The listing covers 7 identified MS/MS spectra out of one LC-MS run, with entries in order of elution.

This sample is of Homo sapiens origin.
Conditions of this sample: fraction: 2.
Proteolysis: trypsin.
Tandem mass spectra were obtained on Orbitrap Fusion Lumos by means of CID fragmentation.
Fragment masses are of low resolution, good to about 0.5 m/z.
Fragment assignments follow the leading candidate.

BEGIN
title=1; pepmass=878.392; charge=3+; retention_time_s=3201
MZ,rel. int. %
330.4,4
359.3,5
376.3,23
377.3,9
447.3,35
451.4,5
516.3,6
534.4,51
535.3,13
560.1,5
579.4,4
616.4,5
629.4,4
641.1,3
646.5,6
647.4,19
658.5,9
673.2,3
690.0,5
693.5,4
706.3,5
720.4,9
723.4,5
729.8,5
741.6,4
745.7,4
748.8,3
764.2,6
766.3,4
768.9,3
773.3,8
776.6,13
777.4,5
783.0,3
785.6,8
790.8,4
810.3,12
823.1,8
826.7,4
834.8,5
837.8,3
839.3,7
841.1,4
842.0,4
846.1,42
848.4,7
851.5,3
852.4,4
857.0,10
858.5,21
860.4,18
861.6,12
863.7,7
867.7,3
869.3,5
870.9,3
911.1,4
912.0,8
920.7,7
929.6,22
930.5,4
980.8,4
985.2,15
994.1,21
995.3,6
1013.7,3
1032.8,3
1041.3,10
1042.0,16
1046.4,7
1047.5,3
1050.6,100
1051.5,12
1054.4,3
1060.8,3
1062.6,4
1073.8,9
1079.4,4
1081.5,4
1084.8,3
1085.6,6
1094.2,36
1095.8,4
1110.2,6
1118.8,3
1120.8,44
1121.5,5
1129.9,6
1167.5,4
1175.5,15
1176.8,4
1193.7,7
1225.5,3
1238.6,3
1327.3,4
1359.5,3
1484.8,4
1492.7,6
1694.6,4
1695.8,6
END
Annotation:
| m/z | ion |
|---|---|
| 376.3 | y1 +K[TMT6plex] |
| 447.3 | y2 +A |
| 534.4 | y3 +S |
| 647.4 | y4 +I |
| 776.6 | y5 +E |
| 1073.8 | y17++ |
| 616.4 | b4 |
| 860.4 | b6 +DE |
| 1046.4 | b8 +GE |
| 1175.5 | b9 +E |
| 1492.7 | b12 +DSD |
| 1694.6 | b14 +SD |
| 929.6 | b15++ +Y |
| 994.1 | b16++ +E |
| 1050.6 | b17++ +I |
| 1094.2 | b18++ +S |
| 359.3 | y1-NH3 |
| 1238.6 | y9-H2O |
| 1041.3 | b17-H2O++ |
| 1120.8 | b19-H2O++ |
| 535.3 | y3 isotope |
| 777.4 | y5 isotope |
| 861.6 | b6 isotope |
| 1047.5 | b8 isotope |
Best hit: [TMT6plex]-AGEEDEGEEDSDSDYEISAK[TMT6plex]
Chance of being right: 99%
Not ruled out: none found
Bond coverage: 12 of 19 | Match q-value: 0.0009 | Species: Homo sapiens

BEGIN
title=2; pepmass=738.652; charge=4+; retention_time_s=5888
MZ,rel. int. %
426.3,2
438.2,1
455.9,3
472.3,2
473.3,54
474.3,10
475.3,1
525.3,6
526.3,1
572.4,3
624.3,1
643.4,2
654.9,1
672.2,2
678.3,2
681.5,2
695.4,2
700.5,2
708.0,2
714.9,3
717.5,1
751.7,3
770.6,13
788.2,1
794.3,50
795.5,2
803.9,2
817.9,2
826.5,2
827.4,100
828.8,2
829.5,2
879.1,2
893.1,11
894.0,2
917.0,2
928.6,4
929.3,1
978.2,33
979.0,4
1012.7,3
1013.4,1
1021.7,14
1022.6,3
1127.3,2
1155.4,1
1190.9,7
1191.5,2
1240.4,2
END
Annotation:
| m/z | ion |
|---|---|
| 473.3 | y2 +PK[TMT6plex] |
| 572.4 | y3 +V |
| 455.9 | y7++ |
| 714.9 | b10++ |
| 827.4 | b13++ +GPA |
| 893.1 | b14++ +M |
| 928.6 | b15++ +A |
| 978.2 | b16++ +V |
| 1021.7 | b17++ +S |
| 1190.9 | b21++ |
| 1240.4 | b22++ +V |
| 1012.7 | b17-H2O++ |
| 474.3 | y2 isotope |
Best hit: [TMT6plex]-LGQEEVEEERGPAMAVSPLGAVPK[TMT6plex]
Chance of being right: 90%
Not ruled out: none found
Bond coverage: 8 of 23 | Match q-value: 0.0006 | Species: Homo sapiens

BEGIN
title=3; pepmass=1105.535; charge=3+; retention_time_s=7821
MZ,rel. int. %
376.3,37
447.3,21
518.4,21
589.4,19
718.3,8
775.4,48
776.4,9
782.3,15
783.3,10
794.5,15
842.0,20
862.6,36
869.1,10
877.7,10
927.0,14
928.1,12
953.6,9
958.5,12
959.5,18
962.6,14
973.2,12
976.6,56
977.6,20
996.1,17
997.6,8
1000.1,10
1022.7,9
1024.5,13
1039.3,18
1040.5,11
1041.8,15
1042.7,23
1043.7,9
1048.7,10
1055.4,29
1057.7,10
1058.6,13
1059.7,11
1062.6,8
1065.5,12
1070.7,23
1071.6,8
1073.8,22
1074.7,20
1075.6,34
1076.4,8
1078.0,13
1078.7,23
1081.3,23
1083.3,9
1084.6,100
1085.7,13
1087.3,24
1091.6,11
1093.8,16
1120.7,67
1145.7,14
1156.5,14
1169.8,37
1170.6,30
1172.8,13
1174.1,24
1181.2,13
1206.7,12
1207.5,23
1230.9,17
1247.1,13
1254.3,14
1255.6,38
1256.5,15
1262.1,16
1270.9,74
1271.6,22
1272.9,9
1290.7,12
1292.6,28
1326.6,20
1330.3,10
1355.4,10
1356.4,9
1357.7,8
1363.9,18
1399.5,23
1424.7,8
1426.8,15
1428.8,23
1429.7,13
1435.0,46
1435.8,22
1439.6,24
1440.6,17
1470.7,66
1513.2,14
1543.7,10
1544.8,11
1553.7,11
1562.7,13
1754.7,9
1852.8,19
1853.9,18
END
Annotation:
| m/z | ion |
|---|---|
| 376.3 | y1 +K[TMT6plex] |
| 447.3 | y2 +A |
| 518.4 | y3 +A |
| 589.4 | y4 +A |
| 718.3 | y5 +E |
| 775.4 | y6 +G |
| 862.6 | y7 +S |
| 976.6 | y8 +N |
| 1075.6 | y9 +V |
| 1206.7 | y10 +M |
| 1181.2 | y21++ |
| 794.5 | b4 |
| 1156.5 | b7 +C[Carbamidomethyl]SD |
| 1255.6 | b8 +V |
| 1326.6 | b9 +A |
| 1439.6 | b10 +L |
| 1553.7 | b11 +N |
| 877.7 | b13++ +EA |
| 1852.8 | b14 +V |
| 927.0 | b14++ |
| 1120.7 | b17++ +QQM |
| 1169.8 | b18++ +V |
| 1270.9 | b20++ +NS |
| 1363.9 | b22++ +GE |
| 1435.0 | b24++ +AA |
| 959.5 | y8-NH3 |
| 1544.8 | y13-NH3 |
| 1399.5 | y24++ or b23++ |
| 977.6 | y8 isotope |
| 1076.4 | y9 isotope |
| 1256.5 | b8 isotope |
| 1440.6 | b10 isotope |
| 1853.9 | b14 isotope |
Best hit: [TMT6plex]-QC[Carbamidomethyl]FEC[Carbamidomethyl]SDVALNEAVQQMVNSGEAAAK[TMT6plex]
Chance of being right: 99%
Not ruled out: none found
Bond coverage: 19 of 25 | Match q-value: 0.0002 | Species: Homo sapiens

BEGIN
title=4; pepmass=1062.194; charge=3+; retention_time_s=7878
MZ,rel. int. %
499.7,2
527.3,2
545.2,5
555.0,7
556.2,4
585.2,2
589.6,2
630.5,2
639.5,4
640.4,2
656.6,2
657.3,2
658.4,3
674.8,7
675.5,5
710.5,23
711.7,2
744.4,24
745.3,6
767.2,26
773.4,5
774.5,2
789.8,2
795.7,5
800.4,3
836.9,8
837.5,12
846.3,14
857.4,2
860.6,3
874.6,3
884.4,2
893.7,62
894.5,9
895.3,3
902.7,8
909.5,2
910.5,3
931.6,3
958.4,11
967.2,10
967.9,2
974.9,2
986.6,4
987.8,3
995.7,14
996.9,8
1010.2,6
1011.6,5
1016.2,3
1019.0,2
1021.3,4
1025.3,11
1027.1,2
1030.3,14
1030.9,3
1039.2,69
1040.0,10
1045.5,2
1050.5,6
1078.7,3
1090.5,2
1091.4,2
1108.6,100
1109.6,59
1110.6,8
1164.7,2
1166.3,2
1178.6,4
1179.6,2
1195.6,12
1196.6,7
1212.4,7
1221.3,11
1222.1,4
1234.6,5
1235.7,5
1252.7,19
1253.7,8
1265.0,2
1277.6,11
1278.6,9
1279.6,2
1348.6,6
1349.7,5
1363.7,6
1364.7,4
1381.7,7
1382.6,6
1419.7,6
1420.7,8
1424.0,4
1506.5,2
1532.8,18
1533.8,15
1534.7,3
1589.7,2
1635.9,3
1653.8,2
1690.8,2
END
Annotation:
| m/z | ion |
|---|---|
| 657.3 | y5 |
| 744.4 | y6 +S |
| 857.4 | y7 +I |
| 1011.6 | y9 +PG |
| 1108.6 | y10 +P |
| 1195.6 | y11 +S |
| 1252.7 | y12 +G |
| 1381.7 | y13 +E |
| 1420.7 | y28++ |
| 773.4 | b5 |
| 860.6 | b6 +S |
| 1277.6 | b10 |
| 1348.6 | b11 +A |
| 1419.7 | b12 +A |
| 710.5 | b12++ |
| 1532.8 | b13 +I |
| 1589.7 | b14 +G |
| 1690.8 | b15 +T |
| 846.3 | b15++ |
| 967.2 | b17++ +LE |
| 1039.2 | b19++ +GS |
| 1164.7 | b22++ +PPG |
| 1221.3 | b23++ +I |
| 1234.6 | y12-H2O |
| 1363.7 | y13-H2O |
| 1635.9 | y16-NH3 |
| 893.7 | b16-H2O++ |
| 995.7 | b18++ or y20-NH3++ |
| 745.3 | y6 isotope |
| 774.5 | b5 isotope |
| 1109.6 | y10 isotope |
| 1196.6 | y11 isotope |
| 1253.7 | y12 isotope |
| 1278.6 | b10 isotope |
| 1382.6 | y13 isotope |
| 1533.8 | b13 isotope |
Best hit: [TMT6plex]-DTPTESSC[Carbamidomethyl]AVAAIGTLEGSPPGISTSFFR
Chance of being right: 99%
Not ruled out: none found
Bond coverage: 17 of 28 | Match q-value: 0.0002

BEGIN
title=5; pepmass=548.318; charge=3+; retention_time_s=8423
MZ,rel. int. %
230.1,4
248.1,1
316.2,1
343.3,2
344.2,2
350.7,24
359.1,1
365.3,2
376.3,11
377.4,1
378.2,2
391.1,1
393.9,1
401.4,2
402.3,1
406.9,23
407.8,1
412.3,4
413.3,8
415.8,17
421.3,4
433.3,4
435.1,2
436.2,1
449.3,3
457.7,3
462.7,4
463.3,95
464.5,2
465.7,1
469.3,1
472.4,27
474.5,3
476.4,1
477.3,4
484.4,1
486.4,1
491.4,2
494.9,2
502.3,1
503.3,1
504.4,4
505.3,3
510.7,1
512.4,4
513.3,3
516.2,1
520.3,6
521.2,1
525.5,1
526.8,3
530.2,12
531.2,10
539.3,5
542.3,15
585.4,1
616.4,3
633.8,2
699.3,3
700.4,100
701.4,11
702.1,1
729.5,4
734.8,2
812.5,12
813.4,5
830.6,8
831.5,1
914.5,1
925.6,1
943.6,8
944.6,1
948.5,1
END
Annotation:
| m/z | ion |
|---|---|
| 700.4 | y6 |
| 350.7 | y6++ |
| 457.7 | y8++ +TL |
| 616.4 | b4 |
| 729.5 | b5 +L |
| 830.6 | b6 +T |
| 415.8 | b6++ |
| 943.6 | b7 +L |
| 472.4 | b7++ |
| 699.3 | b11++ |
| 812.5 | b6-H2O |
| 406.9 | b6-H2O++ |
| 463.3 | b7-H2O++ |
| 542.3 | parent-H2O+++ |
| 701.4 | y6 isotope |
| 831.5 | b6 isotope |
| 944.6 | b7 isotope |
Best hit: [TMT6plex]-LAAMLTLPEDLAR
Chance of being right: 99%
Not ruled out: none found
Bond coverage: 5 of 12 | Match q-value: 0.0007 | Species: Homo sapiens

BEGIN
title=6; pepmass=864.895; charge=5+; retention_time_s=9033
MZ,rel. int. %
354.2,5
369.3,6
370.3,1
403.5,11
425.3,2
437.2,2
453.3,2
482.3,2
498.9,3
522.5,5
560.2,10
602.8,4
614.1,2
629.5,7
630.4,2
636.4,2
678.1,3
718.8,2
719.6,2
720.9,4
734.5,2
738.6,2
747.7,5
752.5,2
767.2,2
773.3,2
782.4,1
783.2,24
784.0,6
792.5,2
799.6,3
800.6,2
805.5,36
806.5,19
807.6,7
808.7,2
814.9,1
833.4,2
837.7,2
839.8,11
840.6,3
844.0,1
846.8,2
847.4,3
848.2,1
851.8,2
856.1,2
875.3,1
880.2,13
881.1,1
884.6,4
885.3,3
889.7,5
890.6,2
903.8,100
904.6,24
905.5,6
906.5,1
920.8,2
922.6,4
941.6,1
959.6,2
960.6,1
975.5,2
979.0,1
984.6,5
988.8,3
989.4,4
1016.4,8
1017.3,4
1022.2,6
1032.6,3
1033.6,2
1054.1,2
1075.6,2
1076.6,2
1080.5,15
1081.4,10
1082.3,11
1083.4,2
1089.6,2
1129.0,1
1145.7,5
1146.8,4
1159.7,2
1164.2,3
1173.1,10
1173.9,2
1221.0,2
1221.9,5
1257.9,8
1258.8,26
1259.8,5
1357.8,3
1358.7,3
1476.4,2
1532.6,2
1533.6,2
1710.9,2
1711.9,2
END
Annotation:
| m/z | ion |
|---|---|
| 369.3 | y3 +PPR |
| 805.5 | y7 |
| 403.5 | y7++ |
| 1032.6 | y10 +GGL |
| 1089.6 | y11 +G |
| 1257.9 | y13 +PA |
| 629.5 | y13++ |
| 1145.7 | y23++ |
| 747.7 | b11++ |
| 783.2 | b12++ +A |
| 839.8 | b13++ +L |
| 903.8 | b14++ +Q |
| 1016.4 | b17++ +PGA |
| 1080.5 | b18++ +Q |
| 1164.2 | b20++ +PA |
| 1532.6 | b27++ |
| 370.3 | y3 isotope |
| 806.5 | y7 isotope |
Best hit: [TMT6plex]-K[TMT6plex]PGILGDSPLGALQPGAQPANPLLGELPAGGGLPPELPPR
Chance of being right: 90%
Not ruled out: none found
Bond coverage: 12 of 39 | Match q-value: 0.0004 | Species: Homo sapiens

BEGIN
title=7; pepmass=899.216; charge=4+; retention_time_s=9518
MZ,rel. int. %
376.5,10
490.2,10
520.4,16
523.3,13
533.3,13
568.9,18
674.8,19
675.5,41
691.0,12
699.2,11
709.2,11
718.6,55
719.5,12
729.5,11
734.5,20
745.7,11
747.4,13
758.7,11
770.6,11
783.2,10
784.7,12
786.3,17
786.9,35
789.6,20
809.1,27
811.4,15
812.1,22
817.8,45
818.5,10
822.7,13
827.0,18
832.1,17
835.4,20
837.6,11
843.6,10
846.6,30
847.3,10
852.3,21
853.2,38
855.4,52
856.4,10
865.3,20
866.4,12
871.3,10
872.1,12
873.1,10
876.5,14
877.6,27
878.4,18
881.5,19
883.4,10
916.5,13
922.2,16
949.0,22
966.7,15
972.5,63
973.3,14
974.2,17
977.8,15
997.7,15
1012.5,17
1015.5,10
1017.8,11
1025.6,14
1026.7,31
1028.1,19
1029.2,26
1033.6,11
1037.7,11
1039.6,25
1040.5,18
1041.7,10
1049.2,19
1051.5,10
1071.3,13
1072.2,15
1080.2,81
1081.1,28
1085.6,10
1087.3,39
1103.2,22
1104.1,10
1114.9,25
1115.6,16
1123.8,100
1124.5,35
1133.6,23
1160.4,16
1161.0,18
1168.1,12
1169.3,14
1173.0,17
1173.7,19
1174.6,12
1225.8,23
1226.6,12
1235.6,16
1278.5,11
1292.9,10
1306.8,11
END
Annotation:
| m/z | ion |
|---|---|
| 533.3 | y4 |
| 865.3 | y7 +NAF |
| 1012.5 | y8 +F |
| 1080.2 | y19++ |
| 1123.8 | y20++ +S |
| 1173.0 | y21++ +V |
| 1306.8 | y24++ +GPL |
| 734.5 | b4 |
| 835.4 | b5 +T |
| 1039.6 | b7 +FG |
| 718.6 | b11++ |
| 866.4 | y7 isotope |
| 1040.5 | b7 isotope |
Best hit: [TMT6plex]-FDLETFGPLVSPPIRPSLSEGLFNAFDENR
Chance of being right: 90%
Not ruled out: none found
Bond coverage: 10 of 29 | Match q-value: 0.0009 | Species: Homo sapiens